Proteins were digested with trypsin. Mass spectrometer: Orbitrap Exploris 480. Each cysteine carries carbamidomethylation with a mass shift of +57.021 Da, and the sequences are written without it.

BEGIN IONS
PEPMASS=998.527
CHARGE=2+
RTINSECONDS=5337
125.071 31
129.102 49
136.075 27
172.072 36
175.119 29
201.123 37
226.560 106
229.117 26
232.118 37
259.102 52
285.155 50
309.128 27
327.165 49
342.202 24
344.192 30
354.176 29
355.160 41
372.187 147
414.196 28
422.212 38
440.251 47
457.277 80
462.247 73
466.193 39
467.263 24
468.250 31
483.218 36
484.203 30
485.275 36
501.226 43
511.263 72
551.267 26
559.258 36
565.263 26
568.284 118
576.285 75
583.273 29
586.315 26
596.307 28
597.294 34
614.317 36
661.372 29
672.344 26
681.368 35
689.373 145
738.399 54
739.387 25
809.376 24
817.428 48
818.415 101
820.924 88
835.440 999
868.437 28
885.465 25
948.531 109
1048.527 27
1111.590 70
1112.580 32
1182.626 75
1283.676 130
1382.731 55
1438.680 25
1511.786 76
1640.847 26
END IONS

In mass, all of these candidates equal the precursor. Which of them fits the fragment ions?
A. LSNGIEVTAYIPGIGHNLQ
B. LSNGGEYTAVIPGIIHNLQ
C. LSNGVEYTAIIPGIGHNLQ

A fits best. The counts of b and y ions that match are 17 for A, 3 for B and 9 for C.

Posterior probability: 99%
Annotated peaks: 511.263 -> y4, 568.284 -> y5, 681.368 -> y6, 738.399 -> y7, 835.440 -> y8, 948.531 -> y9, 1111.590 -> y10, 1182.626 -> y11, 1283.676 -> y12, 1382.731 -> y13, 1511.786 -> y14, 201.123 -> b2, 372.187 -> b4, 485.275 -> b5, 614.317 -> b6, 885.465 -> b9, 1048.527 -> b10, 818.415 -> y8-NH3, 354.176 -> b4-H2O, 355.160 -> b4-NH3, 467.263 -> b5-H2O, 468.250 -> b5-NH3, 596.307 -> b6-H2O, 597.294 -> b6-NH3, 868.437 -> b9-NH3, 344.192 -> a4, 457.277 -> a5, 586.315 -> a6, 172.072 -> NG internal, 229.117 -> EV internal, 259.102 -> SNG internal, 285.155 -> NGI internal, 309.128 -> GHN internal, 342.202 -> IEV internal, 414.196 -> NGIE internal, 422.212 -> IGHN internal, 462.247 -> PGIGH internal, 576.285 -> PGIGHN internal, 136.075 -> imm. Y